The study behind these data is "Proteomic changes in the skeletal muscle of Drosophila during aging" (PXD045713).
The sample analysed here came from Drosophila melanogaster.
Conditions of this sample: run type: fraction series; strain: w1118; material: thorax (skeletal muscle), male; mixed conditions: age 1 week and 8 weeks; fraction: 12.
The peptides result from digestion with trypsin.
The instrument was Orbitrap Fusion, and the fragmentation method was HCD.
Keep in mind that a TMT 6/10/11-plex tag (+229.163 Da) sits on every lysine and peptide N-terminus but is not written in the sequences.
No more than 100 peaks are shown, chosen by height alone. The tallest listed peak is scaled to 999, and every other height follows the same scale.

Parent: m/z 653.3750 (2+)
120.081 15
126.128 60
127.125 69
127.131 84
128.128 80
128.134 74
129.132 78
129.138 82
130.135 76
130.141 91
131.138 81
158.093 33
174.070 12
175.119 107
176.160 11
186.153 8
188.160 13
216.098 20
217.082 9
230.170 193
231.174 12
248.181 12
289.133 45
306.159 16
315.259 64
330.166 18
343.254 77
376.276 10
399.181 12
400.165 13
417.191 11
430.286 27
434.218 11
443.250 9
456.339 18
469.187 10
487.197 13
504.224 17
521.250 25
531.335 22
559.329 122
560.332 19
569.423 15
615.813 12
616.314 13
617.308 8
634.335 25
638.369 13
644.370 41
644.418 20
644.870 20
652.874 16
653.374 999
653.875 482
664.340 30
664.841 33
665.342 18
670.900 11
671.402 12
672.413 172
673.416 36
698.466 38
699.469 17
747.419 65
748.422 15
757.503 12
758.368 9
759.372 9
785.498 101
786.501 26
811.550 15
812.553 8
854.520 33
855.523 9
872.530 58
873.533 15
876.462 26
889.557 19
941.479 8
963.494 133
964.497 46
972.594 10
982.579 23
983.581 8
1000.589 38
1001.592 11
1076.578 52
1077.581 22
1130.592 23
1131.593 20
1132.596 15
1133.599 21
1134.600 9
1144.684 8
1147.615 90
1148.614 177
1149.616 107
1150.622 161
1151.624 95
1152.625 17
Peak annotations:
m/z 126.128: reporter ion
m/z 127.125: reporter ion
m/z 127.131: reporter ion
m/z 128.128: reporter ion
m/z 128.134: reporter ion
m/z 129.132: reporter ion
m/z 129.138: reporter ion
m/z 130.135: reporter ion
m/z 130.141: reporter ion
m/z 131.138: reporter ion
m/z 158.093: y1-NH3
m/z 175.119: y1
m/z 216.098: int. SQ
m/z 217.082: int. SE
m/z 230.170: intact tag
m/z 231.174: intact tag isotope
m/z 289.133: y2-NH3
m/z 306.159: y2
m/z 315.259: a1
m/z 330.166: int. SEL
m/z 343.254: b1
m/z 417.191: y3-NH3
m/z 430.286: b2
m/z 434.218: y3
m/z 443.250: int. SELL
m/z 504.224: y4-NH3
m/z 521.250: y4
m/z 531.335: a3
m/z 559.329: b3
m/z 560.332: b3 isotope
m/z 617.308: y5-NH3
m/z 634.335: y5
m/z 644.370: precursor-H2O 2+
m/z 644.418: a4
m/z 644.870: precursor-H2O 2+ isotope
m/z 653.374: precursor 2+
m/z 653.875: precursor 2+ isotope
m/z 672.413: b4
m/z 673.416: b4 isotope
m/z 747.419: y6
m/z 748.422: y6 isotope
m/z 757.503: a5
m/z 785.498: b5
m/z 786.501: b5 isotope
m/z 854.520: b6-H2O
m/z 855.523: b6-H2O isotope
m/z 872.530: b6
m/z 873.533: b6 isotope
m/z 876.462: y7
m/z 963.494: y8
m/z 964.497: y8 isotope
m/z 972.594: a7
m/z 982.579: b7-H2O
m/z 983.581: b7-H2O isotope
m/z 1000.589: b7
m/z 1001.592: b7 isotope
Best candidate: LSELLSQMR, probability 0.99
Modified residues: only the fixed ones
Formula: C53[13C]4H101N14[15N]O17S
Explained intensity: 76%
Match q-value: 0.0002
Precursor neutral mass: 1304.735 Da
Residues whose order the peaks leave open: none